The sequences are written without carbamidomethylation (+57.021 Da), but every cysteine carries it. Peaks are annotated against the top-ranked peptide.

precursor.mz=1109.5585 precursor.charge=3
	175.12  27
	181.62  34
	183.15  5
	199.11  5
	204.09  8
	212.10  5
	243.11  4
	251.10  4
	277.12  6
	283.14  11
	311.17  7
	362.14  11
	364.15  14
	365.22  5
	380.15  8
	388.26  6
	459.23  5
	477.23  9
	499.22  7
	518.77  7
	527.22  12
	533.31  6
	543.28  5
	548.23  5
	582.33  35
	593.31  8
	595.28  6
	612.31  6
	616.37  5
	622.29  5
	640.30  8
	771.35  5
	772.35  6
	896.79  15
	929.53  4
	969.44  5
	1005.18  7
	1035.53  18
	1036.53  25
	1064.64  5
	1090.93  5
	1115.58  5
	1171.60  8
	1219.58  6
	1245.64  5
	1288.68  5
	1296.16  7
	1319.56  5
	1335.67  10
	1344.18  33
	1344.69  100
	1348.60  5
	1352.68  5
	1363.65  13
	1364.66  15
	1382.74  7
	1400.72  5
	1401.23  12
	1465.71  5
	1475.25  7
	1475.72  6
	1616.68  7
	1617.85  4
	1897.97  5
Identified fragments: y3 = 388.26 | y5 = 616.37 | y11 = 1288.68 | y18++ = 1036.53 | y20++ = 1115.58 | y24++ = 1344.18 | y25++ = 1400.72 | b2 = 251.10 | b3 = 380.15 | b4 = 527.22 | b5 = 640.30 | b8 = 969.44 | y24-NH3++ = 1335.67 | b3-H2O = 362.14 | b5-H2O = 622.29 | a4 = 499.22 | a5 = 612.31 | int(SEF) = 364.15 | int(SEFL) = 477.23 | y24++ 13C = 1344.69 | y25++ 13C = 1401.23
Candidate: YSEFLPTMQSAQDLVTQVDKLSNDIDQLK
Match confidence: 0.90
Modified residues: none
Formula: C145H232N36O51S
Calculated mass: 3325.6388 Da
Cleavages seen: 10 of 28
Residues whose order the peaks leave open: Y1-S2, P6-M8, S10-A11, Q12-V18, D19-D24, I25-D26, Q27-K29

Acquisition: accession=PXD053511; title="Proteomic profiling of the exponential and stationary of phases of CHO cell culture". The sample material stems from Cricetulus griseus. Enzymatic digestion was performed using trypsin. The instrument was Orbitrap Eclipse, and the fragmentation method was HCD.